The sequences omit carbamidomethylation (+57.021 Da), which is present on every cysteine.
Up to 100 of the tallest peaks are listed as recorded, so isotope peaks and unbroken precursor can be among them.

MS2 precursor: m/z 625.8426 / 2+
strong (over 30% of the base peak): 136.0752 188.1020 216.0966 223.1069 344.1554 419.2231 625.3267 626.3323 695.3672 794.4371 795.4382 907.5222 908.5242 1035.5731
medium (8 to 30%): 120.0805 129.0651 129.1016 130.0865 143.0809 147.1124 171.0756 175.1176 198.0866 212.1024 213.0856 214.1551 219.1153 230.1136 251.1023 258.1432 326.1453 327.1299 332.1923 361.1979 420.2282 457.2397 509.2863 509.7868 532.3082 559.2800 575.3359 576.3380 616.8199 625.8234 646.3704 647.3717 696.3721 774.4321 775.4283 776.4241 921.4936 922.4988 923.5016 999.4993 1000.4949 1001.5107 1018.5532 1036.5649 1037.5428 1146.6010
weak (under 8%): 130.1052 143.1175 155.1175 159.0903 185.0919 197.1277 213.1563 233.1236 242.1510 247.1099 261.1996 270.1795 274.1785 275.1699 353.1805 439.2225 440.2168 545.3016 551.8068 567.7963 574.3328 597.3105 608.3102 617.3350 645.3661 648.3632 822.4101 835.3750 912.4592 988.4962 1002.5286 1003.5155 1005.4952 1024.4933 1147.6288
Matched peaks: 147.1124 y1 +K, 275.1699 y2 +Q, 332.1923 y3 +G, 419.2231 y4 +S, 532.3082 y5 +L, 695.3672 y6 +Y, 794.4371 y7 +V, 907.5222 y8 +I, 1035.5731 y9 +Q, 216.0966 b2 +NT, 344.1554 b3 +Q, 457.2397 b4 +I, 129.1016 y1-H2O, 130.0865 y1-NH3, 258.1432 y2-NH3, 776.4241 y7-H2O, 1018.5532 y9-NH3, 509.2863 y9-H2O^2, 198.0866 b2-H2O, 326.1453 b3-H2O, 327.1299 b3-NH3, 439.2225 b4-H2O, 440.2168 b4-NH3, 188.1020 a2, 212.1024 internal-TQ-H2O, 214.1551 internal-QI-CO, 230.1136 internal-TQ, 242.1510 internal-QI, 136.0752 immonium Y, 130.1052 y1-H2O iso1, 420.2282 y4 iso1, 509.7868 y9-H2O^2 iso1, 696.3721 y6 iso1, 795.4382 y7 iso1, 908.5242 y8 iso1
Match: NTQIVYLSGQK - 99%
PTMs: none
Molecular formula: C55H91N15O18
Calculated monoisotopic mass: 1249.6667 Da
Precursor error: +3.2 ppm
Cleavages seen: 9 of 10
Source protein: RSD-2 domain-containing protein (rsd-2, Q9XUE3)
Protein positions: 931-941
Organism: Caenorhabditis elegans

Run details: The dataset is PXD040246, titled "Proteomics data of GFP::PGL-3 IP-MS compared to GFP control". The sample was taken from Caenorhabditis elegans. Sample conditions: material: embryos; treatment: heat stress (26 °C); extract: GFP-Trap immunoprecipitation. Protein digestion was performed with trypsin. The instrument in this experiment was Orbitrap Exploris 480; ions were fragmented by HCD.